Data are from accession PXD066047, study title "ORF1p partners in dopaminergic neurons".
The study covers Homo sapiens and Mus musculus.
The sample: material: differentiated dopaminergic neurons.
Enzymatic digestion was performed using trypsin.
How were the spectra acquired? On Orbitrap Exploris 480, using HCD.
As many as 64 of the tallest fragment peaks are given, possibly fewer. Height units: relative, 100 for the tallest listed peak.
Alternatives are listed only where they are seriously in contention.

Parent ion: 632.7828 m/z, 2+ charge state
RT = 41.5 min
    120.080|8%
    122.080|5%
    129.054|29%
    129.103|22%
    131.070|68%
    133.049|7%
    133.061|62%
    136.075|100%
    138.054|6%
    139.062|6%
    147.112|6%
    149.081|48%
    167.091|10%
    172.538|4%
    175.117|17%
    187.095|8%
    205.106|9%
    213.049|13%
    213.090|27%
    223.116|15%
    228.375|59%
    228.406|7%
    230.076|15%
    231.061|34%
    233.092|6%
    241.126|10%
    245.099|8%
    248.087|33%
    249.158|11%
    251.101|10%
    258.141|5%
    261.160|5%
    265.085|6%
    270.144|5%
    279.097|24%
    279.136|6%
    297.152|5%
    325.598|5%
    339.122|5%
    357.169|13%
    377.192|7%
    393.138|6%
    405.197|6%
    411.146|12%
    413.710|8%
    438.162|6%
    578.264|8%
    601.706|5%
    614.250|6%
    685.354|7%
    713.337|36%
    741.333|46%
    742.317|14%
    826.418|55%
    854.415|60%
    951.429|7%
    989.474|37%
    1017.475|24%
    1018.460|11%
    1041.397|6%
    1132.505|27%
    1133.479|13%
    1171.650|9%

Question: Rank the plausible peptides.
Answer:
- GYRSNYLYDN [99%]

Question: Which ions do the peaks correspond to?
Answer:
y1	133.06
immonium Y	136.08
y2-H2O	230.08
y2-NH3	231.06
y2	248.09
b3	377.19
y3-H2O	393.14
y3	411.15
b5	578.26
a6	713.34
b6	741.33
a7	826.42
b7	854.42
b8	1017.48
b9	1132.51

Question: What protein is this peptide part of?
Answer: Histatin-3 (HTN3, P15516, Homo sapiens), residues 42 to 51.

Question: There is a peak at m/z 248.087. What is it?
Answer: That's y2 at m/z 248.087, in other words the last 2 residues (DN), charge 1+.